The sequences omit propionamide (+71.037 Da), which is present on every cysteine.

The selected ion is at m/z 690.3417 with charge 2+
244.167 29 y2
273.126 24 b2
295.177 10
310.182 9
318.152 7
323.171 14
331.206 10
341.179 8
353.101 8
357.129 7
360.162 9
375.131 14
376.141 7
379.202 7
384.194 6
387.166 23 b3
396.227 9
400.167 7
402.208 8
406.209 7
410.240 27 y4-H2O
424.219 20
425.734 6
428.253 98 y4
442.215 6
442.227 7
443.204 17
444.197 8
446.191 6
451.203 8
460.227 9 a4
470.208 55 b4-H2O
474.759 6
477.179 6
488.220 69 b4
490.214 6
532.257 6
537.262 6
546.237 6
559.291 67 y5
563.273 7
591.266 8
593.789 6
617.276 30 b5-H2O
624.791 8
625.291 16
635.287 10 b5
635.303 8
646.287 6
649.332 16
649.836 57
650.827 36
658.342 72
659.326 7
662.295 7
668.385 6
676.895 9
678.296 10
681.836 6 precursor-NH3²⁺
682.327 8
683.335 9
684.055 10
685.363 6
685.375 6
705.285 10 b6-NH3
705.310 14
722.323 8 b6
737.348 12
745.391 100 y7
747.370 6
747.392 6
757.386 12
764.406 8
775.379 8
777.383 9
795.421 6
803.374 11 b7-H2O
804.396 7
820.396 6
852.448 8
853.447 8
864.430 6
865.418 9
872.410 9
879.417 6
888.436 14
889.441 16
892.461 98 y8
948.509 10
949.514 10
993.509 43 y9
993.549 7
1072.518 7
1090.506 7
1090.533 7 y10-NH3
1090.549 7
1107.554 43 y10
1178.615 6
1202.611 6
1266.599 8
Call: (fo)-IMNTFSVMPSPK 85%
Elemental formula: C61H98N14O18S2
Calculated mass: 1378.6625 Da
Backbone bonds with an ion: 8 of 11
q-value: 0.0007
Order not fixed by the main ion series: I1-M2, P9-S10, P11-K12

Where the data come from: Species sampled: Homo sapiens. Conditions of this sample: material: cerebral cortex; clinical group: chronic traumatic encephalopathy; extract: sarkosyl-insoluble fraction. The digesting enzyme was trypsin. MS instrument: timsTOF Pro.